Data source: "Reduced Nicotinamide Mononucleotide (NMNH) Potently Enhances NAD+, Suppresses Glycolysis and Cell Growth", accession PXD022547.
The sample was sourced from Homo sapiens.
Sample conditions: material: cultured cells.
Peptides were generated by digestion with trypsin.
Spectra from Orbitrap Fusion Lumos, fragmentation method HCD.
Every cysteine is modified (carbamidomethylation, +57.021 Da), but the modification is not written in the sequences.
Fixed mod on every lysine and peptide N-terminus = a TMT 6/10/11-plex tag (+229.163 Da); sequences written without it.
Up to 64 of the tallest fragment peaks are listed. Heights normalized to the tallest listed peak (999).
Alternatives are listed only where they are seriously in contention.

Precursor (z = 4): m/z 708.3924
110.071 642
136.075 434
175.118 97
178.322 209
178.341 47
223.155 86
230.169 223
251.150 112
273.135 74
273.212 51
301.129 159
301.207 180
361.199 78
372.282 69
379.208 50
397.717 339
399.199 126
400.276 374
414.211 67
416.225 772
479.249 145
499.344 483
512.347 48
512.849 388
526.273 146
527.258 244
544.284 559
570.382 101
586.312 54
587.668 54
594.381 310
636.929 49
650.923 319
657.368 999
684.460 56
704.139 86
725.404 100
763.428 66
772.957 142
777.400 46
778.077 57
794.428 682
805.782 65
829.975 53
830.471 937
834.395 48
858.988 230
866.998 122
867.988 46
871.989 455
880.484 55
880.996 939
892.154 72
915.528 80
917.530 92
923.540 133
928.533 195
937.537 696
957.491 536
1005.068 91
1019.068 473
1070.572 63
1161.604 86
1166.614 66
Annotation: 110.071 imm. H, 136.075 imm. Y, 175.118 y1, 223.155 int HL-CO, 230.169 cleaved tag, 251.150 int HL, 273.135 int YH-CO, 273.212 a1, 301.129 int YH, 301.207 b1, 372.282 a2, 379.208 int HLQ, 397.717 y7²⁺, 399.199 y4-NH3, 400.276 b2, 414.211 int IYH, 416.225 y4, 479.249 y8²⁺, 499.344 b3, 512.849 b6²⁺, 526.273 y5-H2O, 527.258 y5-NH3, 544.284 y5, 586.312 y10²⁺, 594.381 b7²⁺, 650.923 b8²⁺, 657.368 y6, 704.139 precursor-NH3⁴⁺, 725.404 b15³⁺, 772.957 b10²⁺, 777.400 y7-NH3, 778.077 y18³⁺, 794.428 y7, 805.782 b17³⁺, 830.471 b11²⁺, 871.989 b12-H2O²⁺, 880.996 b12²⁺, 917.530 int PAKYLD, 928.533 b13-H2O²⁺, 937.537 b13²⁺, 957.491 y8, 1019.068 b14²⁺, 1070.572 y9, 1166.614 y18²⁺
Candidate sequences:
* AVVPAKYLDEDTIYHLQPSGR	near certain, 99%
Mods: only the fixed ones
Elemental formula: C123[13C]8H206N30[15N]2O37
Intensity explained: 88%
Cleavages seen: 15 of 20
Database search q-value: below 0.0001
Protein: S-adenosylmethionine synthase isoform type-2 (MAT2A, P31153)
Protein positions: 229-249
Measured neutral mass: 2829.540 Da